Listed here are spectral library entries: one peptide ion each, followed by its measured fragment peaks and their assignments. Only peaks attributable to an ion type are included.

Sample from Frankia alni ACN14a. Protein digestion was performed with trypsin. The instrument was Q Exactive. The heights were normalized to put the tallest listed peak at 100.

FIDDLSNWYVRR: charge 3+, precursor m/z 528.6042
112.09(4.46) imm. R-NH3
120.08(100.00) imm. F
136.08(27.64) imm. Y
158.09(3.50) y(1)-NH3
159.09(6.07) imm. W
175.12(40.06) y(1)
201.12(4.37) int LS
229.12(2.51) int ID
233.16(48.05) a(2)
261.16(7.14) b(2)
344.15(2.52) int IDD
490.75(4.40) y(7)^2
547.30(33.50) y(8)^2
604.81(20.29) y(9)^2
653.81(5.77) y(10)-NH3^2
662.33(65.53) y(10)^2
718.87(14.29) y(11)^2
719.37(14.81) y(11)^2 13C
762.41(2.80) y(5)-NH3
963.48(5.36) y(7)-NH3
P(correct): 99%

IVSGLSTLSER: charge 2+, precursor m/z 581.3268
86.10(68.85) imm. L/I
169.10(1.94) int VS-H2O
175.12(10.39) y(1)
185.16(89.36) a(2)
187.11(3.14) int VS
201.12(1.76) int LS
213.16(32.25) b(2)
258.14(4.46) int SGL
300.19(2.67) b(3)
329.22(2.24) a(4)
339.20(2.07) b(4)-H2O
357.22(3.33) b(4)
391.19(4.27) y(3)
504.28(4.62) y(4)
605.32(7.51) y(5)
692.36(27.51) y(6)
862.46(15.84) y(8)
931.49(4.72) y(9)-H2O
949.49(100.00) y(9)
1030.55(2.23) y(10)-H2O
1048.57(7.51) y(10)
P(correct): 99%

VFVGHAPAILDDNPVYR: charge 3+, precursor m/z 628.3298
136.08(58.40) imm. Y
169.10(9.17) int AP
175.12(74.27) y(1)
201.12(56.98) int LD-CO
219.15(35.52) a(2)
229.12(28.81) int LD
247.14(17.44) b(2)
266.13(10.06) int GHA
267.66(20.02) y(4)^2
294.16(13.01) int VGH
338.18(16.99) y(2)
365.19(17.83) int VGHA
437.25(12.42) y(3)
517.28(10.57) y(4)-NH3
534.30(97.95) y(4)
540.29(22.50) b(5)
583.33(12.92) a(6)
611.33(77.64) b(6)
648.35(64.60) y(5)
763.37(50.05) y(6)
779.42(78.52) b(8)
878.40(100.00) y(7)
892.50(68.90) b(9)
991.48(49.17) y(8)
1272.66(18.66) y(11)
P(correct): 99%